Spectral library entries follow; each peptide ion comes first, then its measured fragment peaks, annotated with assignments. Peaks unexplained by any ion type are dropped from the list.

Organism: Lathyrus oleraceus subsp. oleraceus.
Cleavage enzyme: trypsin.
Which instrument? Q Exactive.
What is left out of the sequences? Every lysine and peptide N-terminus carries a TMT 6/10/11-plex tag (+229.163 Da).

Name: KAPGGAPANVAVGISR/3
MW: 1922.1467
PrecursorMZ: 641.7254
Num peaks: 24
158.092 7 y1-NH3
175.119 18 y1
230.170 100 tag ion
245.124 12 y2-NH3
283.140 17 int. PAN
329.736 7 b2(2+)
382.209 12 int. PANV
406.774 11 b4(2+)
531.325 7 y5
559.434 7 a1
587.428 24 b1
602.363 26 y6
658.467 8 b2
701.430 7 y7
841.564 18 a5
869.563 35 b5
886.507 9 y9
912.607 63 a6
940.599 41 b6
983.566 16 y10
1108.688 32 b8
1222.731 92 b9
1265.694 29 y14
1923.155 34 prec
ID confidence: confident

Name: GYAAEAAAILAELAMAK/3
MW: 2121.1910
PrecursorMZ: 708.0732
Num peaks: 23
136.076 1 imm. Y
157.134 5 int. AI-CO
185.128 5 int. AI
199.181 2 int. IL-CO
201.087 4 int. AE
227.175 1 int. IL
230.170 16 tag ion
314.171 4 int. LAE
376.275 26 y1
447.313 29 y2
450.255 4 b2
521.292 5 b3
578.354 26 y3
592.328 9 b4
649.391 23 y4
721.372 46 b5
762.475 6 y5
764.417 2 a6
792.409 81 b6
863.447 84 b7
934.484 100 b8
962.554 3 y7
1047.567 23 b9
ID confidence: confident